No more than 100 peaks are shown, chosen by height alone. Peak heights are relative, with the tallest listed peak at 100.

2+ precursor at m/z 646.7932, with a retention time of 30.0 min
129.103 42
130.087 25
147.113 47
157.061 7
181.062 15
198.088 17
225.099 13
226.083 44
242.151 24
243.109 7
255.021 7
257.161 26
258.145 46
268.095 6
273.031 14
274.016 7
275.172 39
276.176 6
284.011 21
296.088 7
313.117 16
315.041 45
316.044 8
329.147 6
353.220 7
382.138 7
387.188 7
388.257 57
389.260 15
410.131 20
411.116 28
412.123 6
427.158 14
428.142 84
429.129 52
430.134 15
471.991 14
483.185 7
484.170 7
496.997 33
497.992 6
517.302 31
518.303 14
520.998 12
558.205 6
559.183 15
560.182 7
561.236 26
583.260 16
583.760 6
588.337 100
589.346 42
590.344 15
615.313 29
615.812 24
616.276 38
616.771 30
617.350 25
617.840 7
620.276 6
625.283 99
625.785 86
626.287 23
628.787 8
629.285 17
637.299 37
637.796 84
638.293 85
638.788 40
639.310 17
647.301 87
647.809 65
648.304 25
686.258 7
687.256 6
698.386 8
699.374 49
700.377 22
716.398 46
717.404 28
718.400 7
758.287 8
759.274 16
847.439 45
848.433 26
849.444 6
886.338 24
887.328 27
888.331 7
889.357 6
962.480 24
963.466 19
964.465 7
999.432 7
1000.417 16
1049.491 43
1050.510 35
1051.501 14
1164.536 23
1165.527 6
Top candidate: QNSDMQAELQK at M+1 [90%]
Modified residues: none
Monoisotopic mass: 1290.5874 Da
Explained intensity: 51%
Labelled peaks: {"588.34": "y5", "638.29": "precursor-17^2+ isotope", "637.80": "precursor-17^2+", "428.14": "b4-17", "388.26": "y3", "699.37": "y6-17", "147.11": "y1", "716.40": "y6", "258.15": "y2-17", "847.44": "y7", "226.08": "b2-17", "1049.49": "y9", "129.10": "y1-18", "589.35": "y5 isotope", "275.17": "y2", "637.30": "precursor-18^2+", "517.30": "y4", "717.40": "y6 isotope", "887.33": "b8-17", "257.16": "y2-18", "130.09": "y1-17", "242.15": "int(LQ)", "886.34": "b8-18", "700.38": "y6-17 isotope", "1000.42": "b9-17", "313.12": "b3-17", "389.26": "y3 isotope", "559.18": "b5-17", "590.34": "y5 2nd isotope", "427.16": "b4-18", "518.30": "y4 isotope", "225.10": "b2-18", "698.39": "y6-18", "758.29": "b7-17", "888.33": "b8-17 isotope", "999.43": "b9-18", "560.18": "b5-17 isotope", "243.11": "b2", "686.26": "b6-18", "687.26": "b6-18 isotope", "276.18": "y2 isotope", "558.21": "b5-18", "329.15": "int(QAE)"}

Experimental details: Biological source: Homo sapiens. The digest was prepared with trypsin. Fragmentation technique: HCD.